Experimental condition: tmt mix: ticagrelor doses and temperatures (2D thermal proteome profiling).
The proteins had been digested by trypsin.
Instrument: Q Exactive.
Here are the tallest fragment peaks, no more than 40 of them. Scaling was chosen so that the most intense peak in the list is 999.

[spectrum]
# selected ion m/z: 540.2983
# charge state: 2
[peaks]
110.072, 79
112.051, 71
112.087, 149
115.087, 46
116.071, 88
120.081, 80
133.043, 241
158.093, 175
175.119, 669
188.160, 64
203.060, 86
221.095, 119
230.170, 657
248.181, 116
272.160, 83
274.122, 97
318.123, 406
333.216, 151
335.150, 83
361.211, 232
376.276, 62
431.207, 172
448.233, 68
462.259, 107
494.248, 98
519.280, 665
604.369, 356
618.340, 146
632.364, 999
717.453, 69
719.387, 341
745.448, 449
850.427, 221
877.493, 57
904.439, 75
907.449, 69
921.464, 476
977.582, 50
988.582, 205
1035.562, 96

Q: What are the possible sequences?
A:
1. (tmt)-MTGILC(cam)R (0.99)

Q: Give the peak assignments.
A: 632.364 b4, 175.119 y1, 519.280 b3, 230.170 intact tag, 745.448 b5, 318.123 y2-NH3, 604.369 a4, 719.387 y6, 133.043 C(cam) immonium, 361.211 b1, 158.093 y1-NH3, 431.207 y3-NH3, 333.216 a1, 112.087 R-NH3 immonium, 618.340 y5, 462.259 b2, 274.122 internal-LC(cam), 335.150 y2, 272.160 internal-TGI, 717.453 a5, 448.233 y3

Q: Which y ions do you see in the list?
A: y1, y2, y3, y5 and y6.

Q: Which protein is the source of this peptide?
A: Serine--tRNA ligase (serS, P61083), residues 97 to 103.